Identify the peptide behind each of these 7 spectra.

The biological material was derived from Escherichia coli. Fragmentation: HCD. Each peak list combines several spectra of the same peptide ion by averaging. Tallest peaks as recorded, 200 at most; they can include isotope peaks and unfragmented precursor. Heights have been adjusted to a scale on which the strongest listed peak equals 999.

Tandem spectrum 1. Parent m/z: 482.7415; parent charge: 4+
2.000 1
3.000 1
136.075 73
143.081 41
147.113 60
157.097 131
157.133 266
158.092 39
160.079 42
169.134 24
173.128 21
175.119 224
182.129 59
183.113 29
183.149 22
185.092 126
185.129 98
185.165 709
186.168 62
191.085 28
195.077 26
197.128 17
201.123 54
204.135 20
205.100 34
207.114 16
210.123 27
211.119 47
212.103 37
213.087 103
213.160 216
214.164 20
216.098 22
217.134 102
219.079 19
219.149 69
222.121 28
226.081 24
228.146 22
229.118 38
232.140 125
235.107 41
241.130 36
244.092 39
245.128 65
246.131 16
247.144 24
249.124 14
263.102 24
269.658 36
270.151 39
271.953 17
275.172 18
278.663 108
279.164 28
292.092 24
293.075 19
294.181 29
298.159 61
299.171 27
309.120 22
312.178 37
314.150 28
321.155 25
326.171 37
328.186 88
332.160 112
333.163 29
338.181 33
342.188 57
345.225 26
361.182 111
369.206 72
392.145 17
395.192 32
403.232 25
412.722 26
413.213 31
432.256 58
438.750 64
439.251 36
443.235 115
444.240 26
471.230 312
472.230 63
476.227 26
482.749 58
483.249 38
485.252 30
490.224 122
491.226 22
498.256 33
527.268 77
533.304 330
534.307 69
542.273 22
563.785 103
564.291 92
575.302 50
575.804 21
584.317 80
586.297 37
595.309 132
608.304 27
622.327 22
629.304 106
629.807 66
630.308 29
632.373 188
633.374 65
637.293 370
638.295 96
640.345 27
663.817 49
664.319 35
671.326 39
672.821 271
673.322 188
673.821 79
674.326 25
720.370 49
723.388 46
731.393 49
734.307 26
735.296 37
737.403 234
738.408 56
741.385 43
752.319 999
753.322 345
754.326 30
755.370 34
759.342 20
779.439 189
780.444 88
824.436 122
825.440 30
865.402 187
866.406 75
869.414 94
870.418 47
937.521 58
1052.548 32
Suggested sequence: ARNELSMTRPGETFYR
P(correct): 99%
Next best: none
PTMs: none; Monoisotopic mass: 1926.9370 Da
Labelled peaks:
ion	m/z
y1	175.119
y2	338.181
y3	485.252
y4	586.297
y7	869.414
y9++	563.785
y10++	629.304
y11++	672.821
b2	228.146
b3	342.188
b4	471.230
b5	584.317
y1-NH3	158.092
y2-NH3	321.155
y11-H2O++	663.817
b2-NH3	211.119
a4	443.235
Imm-Y	136.075
a4 M+1	444.240
b4 M+1	472.230
y9++ M+1	564.291
y10++ M+1	629.807
y10++ M+2	630.308
y11-H2O++ M+1	664.319
y11++ M+1	673.322
y11++ M+2	673.821
y11++ M+3	674.326
y7 M+1	870.418

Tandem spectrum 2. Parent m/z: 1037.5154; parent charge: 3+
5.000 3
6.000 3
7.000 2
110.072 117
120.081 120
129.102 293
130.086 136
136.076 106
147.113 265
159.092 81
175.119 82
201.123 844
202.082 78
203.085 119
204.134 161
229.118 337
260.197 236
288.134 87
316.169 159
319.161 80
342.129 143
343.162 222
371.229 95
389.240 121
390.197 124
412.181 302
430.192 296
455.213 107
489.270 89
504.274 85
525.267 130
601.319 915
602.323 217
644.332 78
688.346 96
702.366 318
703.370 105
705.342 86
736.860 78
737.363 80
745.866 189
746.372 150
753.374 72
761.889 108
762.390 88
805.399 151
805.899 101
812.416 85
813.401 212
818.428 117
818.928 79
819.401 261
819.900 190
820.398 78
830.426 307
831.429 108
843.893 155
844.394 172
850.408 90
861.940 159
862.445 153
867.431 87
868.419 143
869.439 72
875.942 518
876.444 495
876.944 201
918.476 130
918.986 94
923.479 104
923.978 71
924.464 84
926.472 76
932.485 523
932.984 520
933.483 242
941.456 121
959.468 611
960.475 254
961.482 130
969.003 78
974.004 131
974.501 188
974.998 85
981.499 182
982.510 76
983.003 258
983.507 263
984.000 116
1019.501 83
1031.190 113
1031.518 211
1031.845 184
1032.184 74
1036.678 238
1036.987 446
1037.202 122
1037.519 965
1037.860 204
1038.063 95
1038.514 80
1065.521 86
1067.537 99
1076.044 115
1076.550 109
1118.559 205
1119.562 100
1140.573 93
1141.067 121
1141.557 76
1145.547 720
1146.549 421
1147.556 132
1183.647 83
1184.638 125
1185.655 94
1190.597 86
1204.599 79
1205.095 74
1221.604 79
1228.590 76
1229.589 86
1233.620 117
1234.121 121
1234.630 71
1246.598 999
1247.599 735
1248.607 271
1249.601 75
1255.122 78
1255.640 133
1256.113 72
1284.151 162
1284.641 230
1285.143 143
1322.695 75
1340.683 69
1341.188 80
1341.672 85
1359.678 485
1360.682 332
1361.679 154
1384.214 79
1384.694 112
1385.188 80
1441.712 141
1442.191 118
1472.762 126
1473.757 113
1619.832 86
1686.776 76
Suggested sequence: DIN(deam)SLTSHLHEKDFLLTWEQTPDELK
P(correct): 85%
Next best: DINSLTSHLHEKDFLLTWEQ(deam)TPDELK 15%
PTMs: deamidation on N3; Monoisotopic mass: 3109.5244 Da
Labelled peaks for the first candidate:
ion	m/z
y1	147.113
y2	260.197
y3	389.240
y5	601.319
y6	702.366
y7	830.426
y8	959.468
y9	1145.547
y10	1246.598
y11	1359.678
y12	1472.762
y13	1619.832
y20++	1233.620
y21++	1284.151
y22++	1340.683
y24++	1441.712
y24+++	961.482
b2	229.118
y1-H2O	129.102
y1-NH3	130.086
y3-H2O	371.229
y7-H2O	812.416
y7-NH3	813.401
y8-H2O	941.456
y10-H2O	1228.590
y11-H2O	1341.672
b15-H2O++	867.431
b16-NH3++	924.464
b17-H2O++	974.501
b18-H2O++	1067.537
a2	201.123
prec+++	1037.519
int(TW)	288.134
int(PDE)	342.129
int(PDEL)	455.213
int(DFLL)	489.270
int(KDFL)	504.274
Imm-H	110.072
Imm-F	120.081
Imm-W	159.092
y5 M+1	602.323
y6 M+1	703.370
y7 M+1	831.429
y8 M+1	960.475
b17-H2O++ M+1	974.998
prec+++ M+1	1037.860
y9 M+1	1146.549
y9 M+2	1147.556
y10-H2O M+1	1229.589
y20++ M+1	1234.121
y20++ M+2	1234.630
y10 M+1	1247.599
y10 M+2	1248.607
y10 M+3	1249.601
y21++ M+1	1284.641
y21++ M+2	1285.143
y22++ M+1	1341.188
y11 M+1	1360.682
y11 M+2	1361.679
y24++ M+1	1442.191
y12 M+1	1473.757

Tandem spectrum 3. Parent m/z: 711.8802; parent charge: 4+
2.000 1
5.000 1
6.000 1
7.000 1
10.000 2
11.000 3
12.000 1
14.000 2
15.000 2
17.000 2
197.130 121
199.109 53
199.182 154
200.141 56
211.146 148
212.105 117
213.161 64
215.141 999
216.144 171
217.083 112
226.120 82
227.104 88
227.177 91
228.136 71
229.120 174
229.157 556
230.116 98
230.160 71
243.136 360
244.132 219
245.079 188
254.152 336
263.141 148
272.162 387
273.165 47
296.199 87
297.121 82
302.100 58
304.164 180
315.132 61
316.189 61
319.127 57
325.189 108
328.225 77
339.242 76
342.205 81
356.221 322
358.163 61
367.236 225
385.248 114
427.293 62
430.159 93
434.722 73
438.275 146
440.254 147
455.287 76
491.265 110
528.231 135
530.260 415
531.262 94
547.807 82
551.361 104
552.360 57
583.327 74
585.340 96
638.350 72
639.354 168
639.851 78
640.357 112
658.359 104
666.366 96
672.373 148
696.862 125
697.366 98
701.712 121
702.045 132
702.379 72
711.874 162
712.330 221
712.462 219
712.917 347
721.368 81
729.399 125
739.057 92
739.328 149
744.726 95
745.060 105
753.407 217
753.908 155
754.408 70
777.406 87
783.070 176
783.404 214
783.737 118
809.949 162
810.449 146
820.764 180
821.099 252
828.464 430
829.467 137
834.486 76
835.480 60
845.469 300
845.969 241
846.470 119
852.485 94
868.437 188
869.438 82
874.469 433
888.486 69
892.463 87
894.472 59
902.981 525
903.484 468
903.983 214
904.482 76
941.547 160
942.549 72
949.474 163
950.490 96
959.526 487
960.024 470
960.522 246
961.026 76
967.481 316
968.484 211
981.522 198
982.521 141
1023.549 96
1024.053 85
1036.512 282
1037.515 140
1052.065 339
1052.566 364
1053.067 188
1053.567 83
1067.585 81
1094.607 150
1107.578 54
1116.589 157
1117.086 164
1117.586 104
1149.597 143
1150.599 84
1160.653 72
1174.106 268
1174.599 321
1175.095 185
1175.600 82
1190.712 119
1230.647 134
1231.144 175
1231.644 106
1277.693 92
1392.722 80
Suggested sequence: AVTLLDEGQLDALLDKLSGYAKPEER
P(correct): 99%
Next best: none
PTMs: none; Monoisotopic mass: 2843.4917 Da
Labelled peaks:
ion	m/z
y2	304.164
y4	530.260
y5	658.359
y6	729.399
y7	892.463
y8	949.474
y9	1036.512
y10	1149.597
y11	1277.693
y11++	639.354
y12	1392.722
y12++	696.862
y13++	753.407
y14++	809.949
y15++	845.469
y16++	902.981
y17++	959.526
y18++	1023.549
y19++	1052.065
y19+++	701.712
y20++	1116.589
y20+++	744.726
y21++	1174.106
y21+++	783.070
y22++	1230.647
y22+++	820.764
b3	272.162
b4	385.248
y16-NH3++	894.472
y20-H2O++	1107.578
b3-H2O	254.152
b4-H2O	367.236
int(TL-H2O)	197.130
int(PE-CO)	199.109
int(LL-CO)	199.182
int(AK)	200.141
int(TL)	215.141
int(DE-CO)	217.083
int(PE)	227.104
int(LL)	227.177
int(LD)	229.120
int(DK)	244.132
int(DE)	245.079
int(EGQ-H2O)	297.121
int(DEG)	302.100
int(EGQ)	315.132
int(TLL)	328.225
int(LLD)	342.205
int(LDE)	358.163
int(VTLL)	427.293
int(DEGQ)	430.159
int(TL) M+1	216.144
b3 M+1	273.165
y4 M+1	531.262
y11++ M+1	639.851
y11++ M+2	640.357
y12++ M+1	697.366
y19+++ M+1	702.045
y19+++ M+2	702.379
y20+++ M+1	745.060
y13++ M+1	753.908
y13++ M+2	754.408
y21+++ M+1	783.404
y21+++ M+2	783.737
y14++ M+1	810.449
y22+++ M+1	821.099
y15++ M+1	845.969
y15++ M+2	846.470
y16++ M+1	903.484
y16++ M+2	903.983
y16++ M+3	904.482
y8 M+1	950.490
y17++ M+1	960.024
y17++ M+2	960.522
y17++ M+3	961.026
y18++ M+1	1024.053
y9 M+1	1037.515
y19++ M+1	1052.566
y19++ M+2	1053.067
y19++ M+3	1053.567
y20++ M+1	1117.086
y20++ M+2	1117.586
y10 M+1	1150.599
y21++ M+1	1174.599
y21++ M+2	1175.095
y21++ M+3	1175.600
y22++ M+1	1231.144
y22++ M+2	1231.644

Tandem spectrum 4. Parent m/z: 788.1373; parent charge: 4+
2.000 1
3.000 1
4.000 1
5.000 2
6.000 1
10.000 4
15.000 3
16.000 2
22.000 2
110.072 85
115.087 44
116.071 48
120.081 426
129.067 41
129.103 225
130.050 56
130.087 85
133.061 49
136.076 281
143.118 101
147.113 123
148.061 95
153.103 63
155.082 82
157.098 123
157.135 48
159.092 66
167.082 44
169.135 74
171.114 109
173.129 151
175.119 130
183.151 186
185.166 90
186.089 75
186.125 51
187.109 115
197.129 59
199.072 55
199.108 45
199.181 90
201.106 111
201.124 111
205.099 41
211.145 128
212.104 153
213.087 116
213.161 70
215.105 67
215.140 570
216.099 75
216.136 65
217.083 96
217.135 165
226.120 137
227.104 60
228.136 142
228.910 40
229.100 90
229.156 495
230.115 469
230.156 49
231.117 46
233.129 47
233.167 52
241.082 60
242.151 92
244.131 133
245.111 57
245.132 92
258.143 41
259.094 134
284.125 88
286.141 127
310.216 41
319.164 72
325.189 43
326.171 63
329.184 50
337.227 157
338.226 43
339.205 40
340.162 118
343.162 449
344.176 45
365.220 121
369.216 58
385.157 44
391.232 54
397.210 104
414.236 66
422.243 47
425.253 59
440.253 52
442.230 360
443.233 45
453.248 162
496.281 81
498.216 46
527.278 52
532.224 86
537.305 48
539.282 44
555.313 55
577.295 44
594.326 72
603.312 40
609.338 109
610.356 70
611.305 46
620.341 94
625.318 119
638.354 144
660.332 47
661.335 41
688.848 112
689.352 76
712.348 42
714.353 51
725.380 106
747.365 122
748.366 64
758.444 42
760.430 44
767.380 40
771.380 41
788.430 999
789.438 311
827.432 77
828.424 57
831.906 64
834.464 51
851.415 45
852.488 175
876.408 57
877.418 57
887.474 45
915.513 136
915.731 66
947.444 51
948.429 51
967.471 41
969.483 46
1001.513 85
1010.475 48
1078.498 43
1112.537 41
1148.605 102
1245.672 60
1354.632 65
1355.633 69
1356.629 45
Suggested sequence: AVDAIN(deam)AGQEAVVVLDQTPFYAESGGQVGDK
P(correct): 90%
Next best: none
PTMs: deamidation on N6; Monoisotopic mass: 3148.5201 Da
Labelled peaks:
ion	m/z
y1	147.113
y3	319.164
y6	603.312
y7	660.332
y8	747.365
y9	876.408
y10	947.444
y13	1354.632
b2	171.114
b3	286.141
y1-H2O	129.103
y1-NH3	130.087
y2-H2O	244.131
y2-NH3	245.111
y4-NH3++	201.106
b2-H2O	153.103
a2	143.118
a3	258.143
Imm-F	120.081
Imm-Y	136.076
y7 M+1	661.335
y8 M+1	748.366
y9 M+1	877.418
y13 M+1	1355.633
y13 M+2	1356.629

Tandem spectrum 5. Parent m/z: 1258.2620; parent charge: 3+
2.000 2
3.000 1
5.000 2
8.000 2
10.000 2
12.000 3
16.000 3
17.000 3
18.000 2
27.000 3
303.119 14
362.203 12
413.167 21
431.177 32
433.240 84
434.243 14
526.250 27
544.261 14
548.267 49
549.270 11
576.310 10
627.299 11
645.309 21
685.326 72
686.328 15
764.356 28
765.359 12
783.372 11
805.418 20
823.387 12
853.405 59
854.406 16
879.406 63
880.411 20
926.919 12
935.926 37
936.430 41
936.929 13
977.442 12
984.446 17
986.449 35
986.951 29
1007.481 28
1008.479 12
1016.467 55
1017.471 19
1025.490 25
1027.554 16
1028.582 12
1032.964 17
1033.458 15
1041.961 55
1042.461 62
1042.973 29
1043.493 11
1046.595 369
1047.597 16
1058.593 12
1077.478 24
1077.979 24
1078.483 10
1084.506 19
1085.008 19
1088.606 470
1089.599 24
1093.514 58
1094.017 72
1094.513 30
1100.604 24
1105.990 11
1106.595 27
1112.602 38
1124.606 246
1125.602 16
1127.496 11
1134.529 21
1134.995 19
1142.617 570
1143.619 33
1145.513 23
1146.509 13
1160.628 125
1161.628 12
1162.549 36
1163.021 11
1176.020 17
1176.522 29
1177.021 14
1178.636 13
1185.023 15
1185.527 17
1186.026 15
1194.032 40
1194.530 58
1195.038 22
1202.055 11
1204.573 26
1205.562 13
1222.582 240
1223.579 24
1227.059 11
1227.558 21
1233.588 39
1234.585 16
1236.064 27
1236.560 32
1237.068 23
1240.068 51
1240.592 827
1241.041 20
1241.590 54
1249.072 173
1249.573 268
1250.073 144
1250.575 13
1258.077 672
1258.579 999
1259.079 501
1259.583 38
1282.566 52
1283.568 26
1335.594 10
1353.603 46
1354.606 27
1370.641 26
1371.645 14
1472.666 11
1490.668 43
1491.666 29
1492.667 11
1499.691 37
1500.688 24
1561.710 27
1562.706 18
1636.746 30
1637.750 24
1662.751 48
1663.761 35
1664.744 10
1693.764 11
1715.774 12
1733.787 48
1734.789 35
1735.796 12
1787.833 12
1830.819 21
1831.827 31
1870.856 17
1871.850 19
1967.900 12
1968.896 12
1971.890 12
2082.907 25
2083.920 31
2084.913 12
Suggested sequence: (ac)-ATDTLTHATAHAHEHGHHDAGGTKIFGFWIYLMS
P(correct): 99%
Next best: none
PTMs: acetylation on the N-terminus; Monoisotopic mass: 3771.7641 Da
Labelled peaks:
ion	m/z
b4	431.177
b5	544.261
b6	645.309
b8	853.405
b10	1025.490
b11	1162.549
b12	1233.588
b13	1370.641
b14	1499.691
b15	1636.746
b16	1693.764
b17	1830.819
b18	1967.900
b18++	984.446
b19	2082.907
b19++	1041.961
b20++	1077.478
b21++	1105.990
b23++	1185.023
b24++	1249.072
b4-H2O	413.167
b5-H2O	526.250
b6-H2O	627.299
b7-H2O	764.356
b10-H2O	1007.481
b19-H2O++	1032.964
b23-H2O++	1176.020
b24-H2O++	1240.068
int(WIYL)	576.310
b7-H2O M+1	765.359
b8 M+1	854.406
b10-H2O M+1	1008.479
b19-H2O++ M+1	1033.458
b19++ M+1	1042.461
b19++ M+2	1042.973
b20++ M+1	1077.979
b20++ M+2	1078.483
b23-H2O++ M+1	1176.522
b23-H2O++ M+2	1177.021
b23++ M+1	1185.527
b23++ M+2	1186.026
b12 M+1	1234.585
b24++ M+1	1249.573
b24++ M+2	1250.073
b24++ M+3	1250.575
b13 M+1	1371.645
b14 M+1	1500.688
b15 M+1	1637.750
b17 M+1	1831.827
b18 M+1	1968.896
b19 M+1	2083.920
b19 M+2	2084.913

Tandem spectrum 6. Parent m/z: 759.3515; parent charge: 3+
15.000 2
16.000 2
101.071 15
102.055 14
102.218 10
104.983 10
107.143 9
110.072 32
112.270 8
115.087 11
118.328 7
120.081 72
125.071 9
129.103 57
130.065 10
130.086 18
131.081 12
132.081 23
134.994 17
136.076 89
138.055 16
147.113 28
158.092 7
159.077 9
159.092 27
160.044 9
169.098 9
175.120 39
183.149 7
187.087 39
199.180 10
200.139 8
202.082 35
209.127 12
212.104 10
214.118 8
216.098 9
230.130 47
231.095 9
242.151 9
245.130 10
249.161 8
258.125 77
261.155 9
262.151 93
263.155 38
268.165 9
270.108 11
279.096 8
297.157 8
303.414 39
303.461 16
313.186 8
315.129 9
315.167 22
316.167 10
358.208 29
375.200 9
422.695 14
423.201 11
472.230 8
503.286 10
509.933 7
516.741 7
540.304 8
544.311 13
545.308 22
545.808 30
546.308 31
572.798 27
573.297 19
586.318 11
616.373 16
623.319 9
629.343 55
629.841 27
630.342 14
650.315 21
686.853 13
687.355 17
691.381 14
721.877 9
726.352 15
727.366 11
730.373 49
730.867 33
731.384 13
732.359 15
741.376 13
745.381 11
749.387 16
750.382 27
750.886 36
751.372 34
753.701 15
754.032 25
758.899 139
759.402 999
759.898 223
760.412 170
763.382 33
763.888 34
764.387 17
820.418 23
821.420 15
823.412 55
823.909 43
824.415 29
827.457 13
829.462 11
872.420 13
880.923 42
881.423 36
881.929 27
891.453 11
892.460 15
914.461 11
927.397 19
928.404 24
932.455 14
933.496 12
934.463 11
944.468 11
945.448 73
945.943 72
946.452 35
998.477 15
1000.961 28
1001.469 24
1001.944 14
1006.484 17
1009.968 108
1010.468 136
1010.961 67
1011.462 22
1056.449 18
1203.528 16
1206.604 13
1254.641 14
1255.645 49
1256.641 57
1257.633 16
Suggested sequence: AWEEDWSDLPRC(cam)DIAVASR
P(correct): 99%
Next best: none
PTMs: carbamidomethylation on C12; Monoisotopic mass: 2275.0328 Da
Labelled peaks:
ion	m/z
y1	175.120
y2	262.151
y6	616.373
y10++	572.798
y11++	629.343
y12++	686.853
y13++	730.373
y14++	823.412
y15++	880.923
y16++	945.448
y17++	1009.968
b2	258.125
y1-NH3	158.092
y2-NH3	245.130
y15-NH3++	872.420
y17-H2O++	1000.961
a2	230.130
int(AVA)	242.151
Imm-E	102.055
Imm-W	159.092
y2 M+1	263.155
y10++ M+1	573.297
y11++ M+1	629.841
y11++ M+2	630.342
y12++ M+1	687.355
y13++ M+1	730.867
y14++ M+1	823.909
y14++ M+2	824.415
y15++ M+1	881.423
y15++ M+2	881.929
y16++ M+1	945.943
y16++ M+2	946.452
y17-H2O++ M+1	1001.469
y17++ M+1	1010.468
y17++ M+2	1010.961
y17++ M+3	1011.462

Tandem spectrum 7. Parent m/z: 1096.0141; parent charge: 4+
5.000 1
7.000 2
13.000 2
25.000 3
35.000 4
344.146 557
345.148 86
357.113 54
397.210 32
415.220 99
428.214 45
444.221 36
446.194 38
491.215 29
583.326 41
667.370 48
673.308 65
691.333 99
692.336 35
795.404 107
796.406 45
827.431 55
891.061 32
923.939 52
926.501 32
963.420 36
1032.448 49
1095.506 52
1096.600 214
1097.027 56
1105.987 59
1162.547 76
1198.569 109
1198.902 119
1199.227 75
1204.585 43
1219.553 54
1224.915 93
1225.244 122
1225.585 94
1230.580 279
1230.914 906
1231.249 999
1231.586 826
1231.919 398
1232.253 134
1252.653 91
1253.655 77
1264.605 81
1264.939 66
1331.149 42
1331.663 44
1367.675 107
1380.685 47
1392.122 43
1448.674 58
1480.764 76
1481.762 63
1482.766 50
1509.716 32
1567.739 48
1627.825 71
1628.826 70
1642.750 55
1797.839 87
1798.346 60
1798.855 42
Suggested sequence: DLDVFTPPTFDDEEVAEHTN(deam)LETHFIDSSGLISWDLFK
P(correct): 90%
Next best: none
PTMs: deamidation on N20; Monoisotopic mass: 4380.0274 Da
Labelled peaks:
ion	m/z
y6	795.404
y10++	583.326
y11	1252.653
y12	1367.675
y13	1480.764
y14	1627.825
y20++	1162.547
y23++	1331.149
y24++	1380.685
y26++	1509.716
y31+++	1198.569
y32+++	1230.914
y33+++	1264.605
b3	344.146
b6	691.333
b6-H2O	673.308
b11-H2O	1230.580
int(TPPT)	397.210
b3 M+1	345.148
b6 M+1	692.336
y6 M+1	796.406
y31+++ M+1	1198.902
y31+++ M+2	1199.227
y32+++ M+1	1231.249
y32+++ M+2	1231.586
y32+++ M+3	1231.919
y11 M+1	1253.655
y33+++ M+1	1264.939
y23++ M+1	1331.663
y13 M+1	1481.762
y13 M+2	1482.766
y14 M+1	1628.826